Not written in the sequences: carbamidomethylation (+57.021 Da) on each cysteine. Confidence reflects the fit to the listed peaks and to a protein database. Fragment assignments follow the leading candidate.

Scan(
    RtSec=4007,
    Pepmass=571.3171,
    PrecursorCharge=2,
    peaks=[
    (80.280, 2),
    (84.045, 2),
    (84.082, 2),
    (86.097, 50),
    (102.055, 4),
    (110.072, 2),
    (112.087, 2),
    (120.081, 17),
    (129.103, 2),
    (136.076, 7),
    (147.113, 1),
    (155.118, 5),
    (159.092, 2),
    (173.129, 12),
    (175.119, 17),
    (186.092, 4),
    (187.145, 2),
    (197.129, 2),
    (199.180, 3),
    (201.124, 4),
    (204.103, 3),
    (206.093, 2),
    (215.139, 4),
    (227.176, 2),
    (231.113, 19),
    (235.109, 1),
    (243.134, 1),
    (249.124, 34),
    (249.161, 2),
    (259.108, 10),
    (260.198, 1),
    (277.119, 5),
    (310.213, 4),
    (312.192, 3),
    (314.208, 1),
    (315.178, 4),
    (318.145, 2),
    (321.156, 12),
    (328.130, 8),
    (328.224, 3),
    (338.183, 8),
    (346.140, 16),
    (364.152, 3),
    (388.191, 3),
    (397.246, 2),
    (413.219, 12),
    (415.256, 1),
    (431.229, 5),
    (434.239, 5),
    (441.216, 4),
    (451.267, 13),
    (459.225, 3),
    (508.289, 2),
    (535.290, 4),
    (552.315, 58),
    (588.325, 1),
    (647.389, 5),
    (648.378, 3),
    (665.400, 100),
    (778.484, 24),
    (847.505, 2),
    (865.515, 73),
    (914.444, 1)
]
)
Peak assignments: [(84.045, "imm(E-H2O)"), (86.097, "imm(L/I)"), (102.055, "a1"), (112.087, "imm(R-NH3)"), (120.081, "imm(F)"), (136.076, "imm(Y)"), (173.129, "internal SI-CO"), (175.119, "y1"), (187.145, "internal LT-CO"), (197.129, "internal LT-H2O"), (199.180, "internal IL-CO"), (201.124, "internal SI"), (215.139, "internal LT"), (227.176, "internal IL"), (235.109, "internal FS"), (249.124, "a2"), (259.108, "b2-H2O"), (277.119, "b2"), (310.213, "internal ILT-H2O"), (314.208, "internal SIL"), (321.156, "y2-NH3"), (328.224, "internal ILT"), (338.183, "y2"), (346.140, "b3-H2O"), (364.152, "b3"), (415.256, "internal SILT"), (434.239, "y3-NH3"), (451.267, "y3"), (459.225, "b4-H2O"), (535.290, "y4-NH3"), (552.315, "y4"), (647.389, "y5-H2O"), (648.378, "y5-NH3"), (665.400, "y5"), (778.484, "y6"), (847.505, "y7-H2O"), (865.515, "y7")]
ID: EFSILTLYR (0.99)
Precursor mass error: +1.5 ppm
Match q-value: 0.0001
Precursor neutral mass: 1140.620 Da
Residues whose order the peaks leave open: E1-F2

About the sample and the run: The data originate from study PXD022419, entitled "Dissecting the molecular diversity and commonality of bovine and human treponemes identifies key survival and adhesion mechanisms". The sample: organism: Treponema phagedenis; material: cell pellet. Protein digestion was performed with trypsin. Mass spectrometer used: Q Exactive.